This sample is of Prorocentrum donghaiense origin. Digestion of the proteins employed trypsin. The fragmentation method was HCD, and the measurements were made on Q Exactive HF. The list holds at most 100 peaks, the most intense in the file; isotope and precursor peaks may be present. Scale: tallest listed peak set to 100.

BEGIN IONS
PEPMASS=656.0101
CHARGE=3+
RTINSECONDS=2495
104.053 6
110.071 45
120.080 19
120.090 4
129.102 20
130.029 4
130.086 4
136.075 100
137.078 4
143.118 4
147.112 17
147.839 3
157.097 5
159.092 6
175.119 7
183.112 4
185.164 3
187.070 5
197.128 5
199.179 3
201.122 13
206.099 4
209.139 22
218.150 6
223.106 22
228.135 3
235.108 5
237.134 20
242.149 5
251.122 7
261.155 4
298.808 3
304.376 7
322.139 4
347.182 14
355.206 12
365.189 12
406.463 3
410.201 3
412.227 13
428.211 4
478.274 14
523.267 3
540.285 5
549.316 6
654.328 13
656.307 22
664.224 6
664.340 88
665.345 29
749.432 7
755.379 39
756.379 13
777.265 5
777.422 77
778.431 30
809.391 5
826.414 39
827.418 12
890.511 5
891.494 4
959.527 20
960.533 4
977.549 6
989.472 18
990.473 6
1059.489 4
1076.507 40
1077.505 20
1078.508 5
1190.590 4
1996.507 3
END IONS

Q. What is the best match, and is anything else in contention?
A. HVQIADIISYATNQGHAK
Confidence: 99%

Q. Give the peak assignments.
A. 147.112 -> y1 +K, 218.150 -> y2 +A, 355.206 -> y3 +H, 412.227 -> y4 +G, 540.285 -> y5 +Q, 654.328 -> y6 +N, 755.379 -> y7 +T, 826.414 -> y8 +A, 989.472 -> y9 +Y, 1076.507 -> y10 +S, 237.134 -> b2 +HV, 365.189 -> b3 +Q, 478.274 -> b4 +I, 549.316 -> b5 +A, 664.340 -> b6 +D, 777.422 -> b7 +I, 890.511 -> b8 +I, 977.549 -> b9 +S, 129.102 -> y1-18, 130.086 -> y1-17, 201.122 -> y2-17, 523.267 -> y5-17, 809.391 -> y8-17, 1059.489 -> y10-17, 347.182 -> b3-18, 959.527 -> b9-18, 209.139 -> a2, 749.432 -> a7, 187.070 -> AD internal, 228.135 -> VQ internal, 235.108 -> YA internal, 242.149 -> QI internal, 322.139 -> SYA internal, 428.211 -> QIAD internal, 110.071 -> imm. H, 136.075 -> imm. Y, 137.078 -> imm. Y 13C, 665.345 -> b6 13C, 756.379 -> y7 13C, 778.431 -> b7 13C, 827.418 -> y8 13C, 960.533 -> b9-18 13C, 990.473 -> y9 13C, 1077.505 -> y10 13C, 1078.508 -> y10 13C2

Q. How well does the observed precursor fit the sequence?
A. We calculate m/z 656.0096, so the error is +0.8 ppm.

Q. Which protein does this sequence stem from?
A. SDR family NAD(P)-dependent oxidoreductase (PCOR1329_LOCUS4708, A0ABN9PSP8, Prorocentrum cordatum), residues 113 to 130.

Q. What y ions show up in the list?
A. y1, y2, y3, y4, y5, y6, y7, y8, y9 and y10.

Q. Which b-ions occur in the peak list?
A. b2, b3, b4, b5, b6, b7, b8 and b9.